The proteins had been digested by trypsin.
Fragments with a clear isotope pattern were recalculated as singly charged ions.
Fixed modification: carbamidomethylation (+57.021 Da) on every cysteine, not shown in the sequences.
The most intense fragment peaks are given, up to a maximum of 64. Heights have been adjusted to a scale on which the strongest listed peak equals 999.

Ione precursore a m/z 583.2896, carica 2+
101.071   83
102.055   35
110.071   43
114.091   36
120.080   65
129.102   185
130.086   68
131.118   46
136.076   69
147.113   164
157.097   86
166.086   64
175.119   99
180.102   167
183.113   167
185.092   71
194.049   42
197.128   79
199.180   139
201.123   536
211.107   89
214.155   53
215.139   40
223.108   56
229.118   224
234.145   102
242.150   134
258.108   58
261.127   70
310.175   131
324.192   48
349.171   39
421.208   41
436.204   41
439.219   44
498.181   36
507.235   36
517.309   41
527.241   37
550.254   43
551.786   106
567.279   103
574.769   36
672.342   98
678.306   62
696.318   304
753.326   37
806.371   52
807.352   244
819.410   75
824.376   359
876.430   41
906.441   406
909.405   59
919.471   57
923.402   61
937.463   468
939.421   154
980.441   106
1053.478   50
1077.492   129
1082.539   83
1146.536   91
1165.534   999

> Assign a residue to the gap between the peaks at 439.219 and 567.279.
The peaks are 128.060 apart, matching glutamine (Q) with residue mass 128.059.

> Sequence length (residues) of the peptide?
It has 9 residues.

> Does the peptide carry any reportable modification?
None to report.

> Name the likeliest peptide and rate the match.
EVLQEQEYK
Estimated probability: 0.99
Close rivals: nothing close

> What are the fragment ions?
y1 (147.113); y2 (310.175); y3 (439.219); y4 (567.279); y5 (696.318); y6 (824.376); y7 (937.463); b2 (229.118); y1-H2O (129.102); y1-NH3 (130.086); y3-H2O (421.208); y4-NH3 (550.254); y5-H2O (678.306); y6-H2O (806.371); y6-NH3 (807.352); b2-H2O (211.107); b3-H2O (324.192); a1 (102.055); a2 (201.123); int LQ-CO (214.155); int LQ (242.150); int QE (258.108); imm Q (101.071); imm Y (136.076)

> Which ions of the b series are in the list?
b2.